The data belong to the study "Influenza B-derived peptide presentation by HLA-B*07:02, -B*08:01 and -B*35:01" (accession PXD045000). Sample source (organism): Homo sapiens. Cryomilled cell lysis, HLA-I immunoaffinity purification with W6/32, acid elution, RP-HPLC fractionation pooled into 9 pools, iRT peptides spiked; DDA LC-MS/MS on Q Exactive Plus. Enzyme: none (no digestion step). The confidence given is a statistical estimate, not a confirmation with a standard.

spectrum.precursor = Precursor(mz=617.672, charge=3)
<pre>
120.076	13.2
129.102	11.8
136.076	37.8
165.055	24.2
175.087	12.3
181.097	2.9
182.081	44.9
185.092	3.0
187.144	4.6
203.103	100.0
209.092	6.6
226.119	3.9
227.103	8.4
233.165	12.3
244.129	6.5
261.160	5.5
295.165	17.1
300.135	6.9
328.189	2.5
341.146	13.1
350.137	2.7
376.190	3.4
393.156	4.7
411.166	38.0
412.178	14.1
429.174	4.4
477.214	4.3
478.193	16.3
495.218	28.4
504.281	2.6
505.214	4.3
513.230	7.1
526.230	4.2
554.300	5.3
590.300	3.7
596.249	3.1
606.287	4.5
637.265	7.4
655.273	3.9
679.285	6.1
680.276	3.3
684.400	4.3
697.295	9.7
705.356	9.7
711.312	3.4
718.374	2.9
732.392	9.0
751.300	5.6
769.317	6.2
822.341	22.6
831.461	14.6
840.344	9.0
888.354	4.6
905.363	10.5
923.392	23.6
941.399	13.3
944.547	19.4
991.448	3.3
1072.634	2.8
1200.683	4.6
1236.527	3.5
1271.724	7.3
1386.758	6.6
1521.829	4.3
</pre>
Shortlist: {"FLDKIDVIKQADYVPS": "near certain, 99%"}
Modifications: none | Chemical formula: C86H135N19O26 | Calculated monoisotopic mass: 1849.9826 Da | Explained intensity: 36% | Bonds covered: 11 of 15
Interpreted peaks: [(136.076, "immonium Y"), (185.092, "y2-H2O"), (203.103, "y2"), (233.165, "a2"), (244.129, "b4-NH3++"), (261.160, "b2"), (328.189, "int. IDV"), (350.137, "int. ADY"), (376.190, "b3"), (478.193, "int. QADY"), (504.281, "b4"), (732.392, "b6"), (831.461, "b7"), (944.547, "b8"), (1072.634, "b9"), (1200.683, "b10"), (1271.724, "b11"), (1386.758, "b12")]